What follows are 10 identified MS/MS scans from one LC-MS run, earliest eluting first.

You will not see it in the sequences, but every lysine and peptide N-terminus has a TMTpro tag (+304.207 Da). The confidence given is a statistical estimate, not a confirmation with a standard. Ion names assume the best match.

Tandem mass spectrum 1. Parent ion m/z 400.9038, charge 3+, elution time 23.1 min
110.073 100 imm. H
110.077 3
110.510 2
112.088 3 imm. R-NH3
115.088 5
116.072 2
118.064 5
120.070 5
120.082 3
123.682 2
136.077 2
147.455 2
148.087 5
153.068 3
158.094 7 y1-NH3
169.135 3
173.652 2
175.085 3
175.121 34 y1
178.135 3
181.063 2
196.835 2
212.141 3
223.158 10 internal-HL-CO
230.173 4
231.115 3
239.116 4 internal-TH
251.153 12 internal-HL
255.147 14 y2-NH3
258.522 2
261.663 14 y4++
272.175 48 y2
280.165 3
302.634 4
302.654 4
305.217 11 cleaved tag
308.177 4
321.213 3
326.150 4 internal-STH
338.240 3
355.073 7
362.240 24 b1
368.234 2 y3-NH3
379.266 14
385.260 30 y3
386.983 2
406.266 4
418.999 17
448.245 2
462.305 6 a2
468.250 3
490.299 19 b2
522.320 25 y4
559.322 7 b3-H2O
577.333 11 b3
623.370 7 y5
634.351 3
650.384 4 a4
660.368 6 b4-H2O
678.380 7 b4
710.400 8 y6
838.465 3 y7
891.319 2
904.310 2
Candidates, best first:
1) GQSTHLPR with an M+1 precursor (0.99)
Calculated monoisotopic mass: 1198.6743 Da | Explained intensity: 74% | Backbone bonds with an ion: 7 of 7

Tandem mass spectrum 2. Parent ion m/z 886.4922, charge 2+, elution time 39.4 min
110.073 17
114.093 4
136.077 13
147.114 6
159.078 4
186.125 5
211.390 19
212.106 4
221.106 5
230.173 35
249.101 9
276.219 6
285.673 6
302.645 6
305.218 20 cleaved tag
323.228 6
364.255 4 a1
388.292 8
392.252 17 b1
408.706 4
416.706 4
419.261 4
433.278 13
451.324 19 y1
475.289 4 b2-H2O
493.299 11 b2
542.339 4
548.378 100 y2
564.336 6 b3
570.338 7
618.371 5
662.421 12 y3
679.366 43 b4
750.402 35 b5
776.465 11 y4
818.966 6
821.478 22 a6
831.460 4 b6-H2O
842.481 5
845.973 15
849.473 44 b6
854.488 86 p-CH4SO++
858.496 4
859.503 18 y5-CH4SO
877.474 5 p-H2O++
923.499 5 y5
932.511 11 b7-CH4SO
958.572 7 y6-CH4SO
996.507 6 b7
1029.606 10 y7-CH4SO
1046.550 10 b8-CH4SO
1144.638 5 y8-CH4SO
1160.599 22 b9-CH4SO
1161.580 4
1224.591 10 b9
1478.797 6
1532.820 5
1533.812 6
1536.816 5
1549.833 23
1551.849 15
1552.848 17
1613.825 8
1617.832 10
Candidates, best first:
1) STADAVM(+15.99)NNPK (0.99)
Calculated monoisotopic mass: 1770.9431 Da | Explained intensity: 63% | Backbone bonds with an ion: 10 of 10

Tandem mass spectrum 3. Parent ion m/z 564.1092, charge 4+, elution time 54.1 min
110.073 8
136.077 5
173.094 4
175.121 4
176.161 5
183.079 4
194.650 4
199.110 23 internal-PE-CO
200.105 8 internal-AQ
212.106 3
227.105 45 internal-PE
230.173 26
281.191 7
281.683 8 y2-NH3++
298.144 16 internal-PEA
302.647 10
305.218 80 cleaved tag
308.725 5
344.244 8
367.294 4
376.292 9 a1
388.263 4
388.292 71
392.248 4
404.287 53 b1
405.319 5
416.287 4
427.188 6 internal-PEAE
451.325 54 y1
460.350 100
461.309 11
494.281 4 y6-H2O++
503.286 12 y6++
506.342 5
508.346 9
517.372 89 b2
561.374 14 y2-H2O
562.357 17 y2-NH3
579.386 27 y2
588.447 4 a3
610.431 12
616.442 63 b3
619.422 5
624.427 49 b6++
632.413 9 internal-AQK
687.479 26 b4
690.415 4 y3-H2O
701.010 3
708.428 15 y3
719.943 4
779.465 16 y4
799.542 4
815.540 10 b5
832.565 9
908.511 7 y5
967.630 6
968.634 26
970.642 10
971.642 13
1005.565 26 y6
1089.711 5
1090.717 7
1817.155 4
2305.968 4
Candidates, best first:
1) VIVAQKPEAEQK with an M+1 precursor (0.99)
Calculated monoisotopic mass: 2251.3722 Da | Explained intensity: 62% | Backbone bonds with an ion: 11 of 11

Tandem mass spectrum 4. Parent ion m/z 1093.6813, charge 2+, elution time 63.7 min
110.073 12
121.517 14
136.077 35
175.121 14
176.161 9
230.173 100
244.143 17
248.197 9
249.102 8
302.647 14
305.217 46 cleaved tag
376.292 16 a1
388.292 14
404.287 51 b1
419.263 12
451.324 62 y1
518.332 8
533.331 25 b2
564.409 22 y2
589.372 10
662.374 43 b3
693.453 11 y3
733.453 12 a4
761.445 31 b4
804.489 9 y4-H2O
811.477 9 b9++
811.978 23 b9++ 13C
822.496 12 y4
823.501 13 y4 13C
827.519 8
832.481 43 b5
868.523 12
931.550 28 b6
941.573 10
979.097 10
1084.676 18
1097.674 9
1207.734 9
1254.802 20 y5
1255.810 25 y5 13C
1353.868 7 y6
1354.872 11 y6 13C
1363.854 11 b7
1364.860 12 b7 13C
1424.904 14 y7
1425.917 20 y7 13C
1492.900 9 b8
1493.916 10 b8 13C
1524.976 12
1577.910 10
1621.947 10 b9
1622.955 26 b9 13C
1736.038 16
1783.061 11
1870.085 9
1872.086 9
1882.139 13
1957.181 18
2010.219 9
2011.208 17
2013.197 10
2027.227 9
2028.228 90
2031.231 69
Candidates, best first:
1) VEEVAVKEEIK with an M+1 precursor (0.99)
Calculated monoisotopic mass: 2184.3187 Da | Explained intensity: 49% | Backbone bonds with an ion: 10 of 10

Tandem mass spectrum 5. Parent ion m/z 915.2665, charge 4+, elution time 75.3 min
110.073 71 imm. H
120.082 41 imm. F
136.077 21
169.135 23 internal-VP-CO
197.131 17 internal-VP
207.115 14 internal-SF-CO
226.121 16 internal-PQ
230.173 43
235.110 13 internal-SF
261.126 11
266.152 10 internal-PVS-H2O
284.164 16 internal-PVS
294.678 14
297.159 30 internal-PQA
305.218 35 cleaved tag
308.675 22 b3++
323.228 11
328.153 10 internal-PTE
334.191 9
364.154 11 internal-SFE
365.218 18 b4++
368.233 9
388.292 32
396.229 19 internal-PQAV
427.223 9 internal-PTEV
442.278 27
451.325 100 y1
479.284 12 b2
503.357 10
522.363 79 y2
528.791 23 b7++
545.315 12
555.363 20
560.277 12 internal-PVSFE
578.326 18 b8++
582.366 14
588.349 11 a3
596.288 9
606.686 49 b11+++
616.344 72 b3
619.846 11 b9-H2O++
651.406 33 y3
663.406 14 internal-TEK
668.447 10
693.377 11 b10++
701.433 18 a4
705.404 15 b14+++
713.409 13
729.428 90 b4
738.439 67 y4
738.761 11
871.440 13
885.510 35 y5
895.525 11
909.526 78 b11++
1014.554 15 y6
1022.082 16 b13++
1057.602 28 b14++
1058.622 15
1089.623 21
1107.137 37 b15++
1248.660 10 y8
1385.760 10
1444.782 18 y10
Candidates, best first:
1) SSHLPTEVTEKPQAVPVSFEFSEAK with an M+1 precursor (0.99)
Calculated monoisotopic mass: 3655.9919 Da | Explained intensity: 78% | Backbone bonds with an ion: 17 of 24

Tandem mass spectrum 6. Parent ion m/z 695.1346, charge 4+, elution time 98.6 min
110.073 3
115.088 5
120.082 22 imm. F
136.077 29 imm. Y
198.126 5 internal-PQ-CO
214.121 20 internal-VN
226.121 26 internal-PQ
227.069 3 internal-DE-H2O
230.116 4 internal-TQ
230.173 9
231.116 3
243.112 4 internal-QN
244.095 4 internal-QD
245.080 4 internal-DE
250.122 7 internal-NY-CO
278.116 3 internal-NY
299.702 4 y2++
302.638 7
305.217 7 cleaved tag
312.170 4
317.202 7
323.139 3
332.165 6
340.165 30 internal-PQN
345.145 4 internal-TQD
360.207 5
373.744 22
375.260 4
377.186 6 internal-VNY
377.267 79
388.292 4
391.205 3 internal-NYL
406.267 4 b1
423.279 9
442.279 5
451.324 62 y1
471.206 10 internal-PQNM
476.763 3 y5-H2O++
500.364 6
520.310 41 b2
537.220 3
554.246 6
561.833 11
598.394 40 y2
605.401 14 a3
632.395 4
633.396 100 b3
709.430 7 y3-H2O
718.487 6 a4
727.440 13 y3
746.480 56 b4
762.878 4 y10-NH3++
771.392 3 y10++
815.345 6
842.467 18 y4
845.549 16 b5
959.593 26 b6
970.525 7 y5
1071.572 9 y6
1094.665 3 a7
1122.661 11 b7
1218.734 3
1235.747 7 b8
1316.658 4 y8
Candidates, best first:
1) TNLIVNYLPQNMTQDEFK with an M+1 precursor (0.99)
Calculated monoisotopic mass: 2775.4762 Da | Explained intensity: 75% | Backbone bonds with an ion: 15 of 17

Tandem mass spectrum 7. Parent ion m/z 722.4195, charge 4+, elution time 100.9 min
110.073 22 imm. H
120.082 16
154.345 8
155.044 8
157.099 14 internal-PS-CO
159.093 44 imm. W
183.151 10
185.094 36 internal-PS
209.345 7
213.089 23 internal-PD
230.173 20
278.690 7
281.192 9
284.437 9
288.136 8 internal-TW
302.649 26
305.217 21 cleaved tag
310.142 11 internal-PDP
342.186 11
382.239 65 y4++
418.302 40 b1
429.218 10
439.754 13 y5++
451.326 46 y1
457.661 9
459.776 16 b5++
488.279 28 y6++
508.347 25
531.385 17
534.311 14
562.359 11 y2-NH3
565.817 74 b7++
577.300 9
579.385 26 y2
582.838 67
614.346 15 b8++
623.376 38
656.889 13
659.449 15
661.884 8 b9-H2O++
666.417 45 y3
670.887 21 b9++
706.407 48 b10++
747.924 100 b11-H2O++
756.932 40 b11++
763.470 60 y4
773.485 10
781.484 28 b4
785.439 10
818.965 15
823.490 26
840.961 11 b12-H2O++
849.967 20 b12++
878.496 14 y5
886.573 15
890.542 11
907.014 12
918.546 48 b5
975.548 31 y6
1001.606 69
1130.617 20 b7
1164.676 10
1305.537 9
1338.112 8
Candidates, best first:
1) LYSLHPDPIATWLVPDPSQK with an M+1 precursor (0.99)
Calculated monoisotopic mass: 2884.5984 Da | Explained intensity: 65% | Backbone bonds with an ion: 15 of 19

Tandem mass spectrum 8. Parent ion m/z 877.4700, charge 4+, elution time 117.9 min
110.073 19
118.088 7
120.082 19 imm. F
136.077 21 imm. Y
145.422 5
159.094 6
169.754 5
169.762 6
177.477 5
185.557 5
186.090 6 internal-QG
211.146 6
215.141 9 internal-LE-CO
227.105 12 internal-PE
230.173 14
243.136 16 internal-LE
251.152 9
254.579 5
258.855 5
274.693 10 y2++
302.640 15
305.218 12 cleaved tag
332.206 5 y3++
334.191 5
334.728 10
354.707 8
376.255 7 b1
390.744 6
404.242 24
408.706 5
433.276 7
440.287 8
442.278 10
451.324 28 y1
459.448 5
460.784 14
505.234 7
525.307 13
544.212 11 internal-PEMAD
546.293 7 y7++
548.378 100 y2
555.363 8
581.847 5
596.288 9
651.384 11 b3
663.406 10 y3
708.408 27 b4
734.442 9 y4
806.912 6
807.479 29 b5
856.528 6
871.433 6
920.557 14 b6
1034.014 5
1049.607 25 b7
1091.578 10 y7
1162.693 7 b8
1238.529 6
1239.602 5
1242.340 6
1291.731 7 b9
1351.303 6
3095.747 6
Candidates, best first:
1) AFQGVLELEGVEGQELFYTPEMADPK with an M+1 precursor (0.98)
Calculated monoisotopic mass: 3504.7984 Da | Explained intensity: 57% | Backbone bonds with an ion: 13 of 25

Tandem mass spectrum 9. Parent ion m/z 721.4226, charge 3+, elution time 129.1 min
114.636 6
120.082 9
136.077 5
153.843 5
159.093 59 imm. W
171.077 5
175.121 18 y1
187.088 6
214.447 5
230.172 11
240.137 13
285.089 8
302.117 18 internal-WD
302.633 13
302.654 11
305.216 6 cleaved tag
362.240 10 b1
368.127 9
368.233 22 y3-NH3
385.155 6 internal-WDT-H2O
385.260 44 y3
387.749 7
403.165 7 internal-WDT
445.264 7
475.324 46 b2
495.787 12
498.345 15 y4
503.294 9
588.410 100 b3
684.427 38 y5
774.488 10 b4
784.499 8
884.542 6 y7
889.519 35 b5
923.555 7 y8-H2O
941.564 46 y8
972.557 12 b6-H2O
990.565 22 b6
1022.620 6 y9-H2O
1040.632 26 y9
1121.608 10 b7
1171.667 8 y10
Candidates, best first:
1) GLIWDTMVGTVWIPLR with an M+1 precursor (0.99)
Calculated monoisotopic mass: 2160.2090 Da | Explained intensity: 79% | Backbone bonds with an ion: 13 of 15

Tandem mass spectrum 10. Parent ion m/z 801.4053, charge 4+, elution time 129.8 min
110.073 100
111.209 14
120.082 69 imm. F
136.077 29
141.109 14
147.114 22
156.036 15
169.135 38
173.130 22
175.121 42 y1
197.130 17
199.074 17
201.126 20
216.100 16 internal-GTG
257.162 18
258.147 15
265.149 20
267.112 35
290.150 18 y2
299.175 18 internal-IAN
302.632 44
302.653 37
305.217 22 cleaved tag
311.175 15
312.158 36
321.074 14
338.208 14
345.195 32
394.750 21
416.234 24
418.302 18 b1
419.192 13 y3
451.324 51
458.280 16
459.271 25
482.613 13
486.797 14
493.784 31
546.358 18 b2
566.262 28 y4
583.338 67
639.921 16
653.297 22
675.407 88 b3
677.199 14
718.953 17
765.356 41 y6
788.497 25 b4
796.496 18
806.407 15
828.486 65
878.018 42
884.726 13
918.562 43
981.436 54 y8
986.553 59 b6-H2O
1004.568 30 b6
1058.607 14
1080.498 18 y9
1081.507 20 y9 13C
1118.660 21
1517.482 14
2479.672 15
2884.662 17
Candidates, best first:
1) LQELESLIANLGTGDDM(+15.99)VTDQAFEDR with an M+2 precursor (0.85)
2) LQELESLIAN(+0.98)LGTGDDM(+15.99)VTDQAFEDR with an M+1 precursor (0.05)
Deamidation and a 13C precursor both add about 1 Da.
Calculated monoisotopic mass: 3199.5515 Da | Explained intensity: 33% | Backbone bonds with an ion: 12 of 25

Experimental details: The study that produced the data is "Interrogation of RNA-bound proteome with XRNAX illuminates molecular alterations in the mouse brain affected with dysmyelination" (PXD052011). Sample species: Mus musculus. The study used XRNAX RNA-protein interactome capture after UV crosslinking of mouse brain homogenates to profile RNA-bound proteins in dysmyelinated (shiverer) brain compared with wild type, alongside whole brain proteomics. Homogenization by cryo-pulverization or Dounce homogenization was also compared. Samples were TMT-multiplexed, so each run holds several conditions. Conditions of this sample: material: whole brain. Cleaved with trypsin. The fragmentation method was HCD, and the measurements were made on Q Exactive HF-X.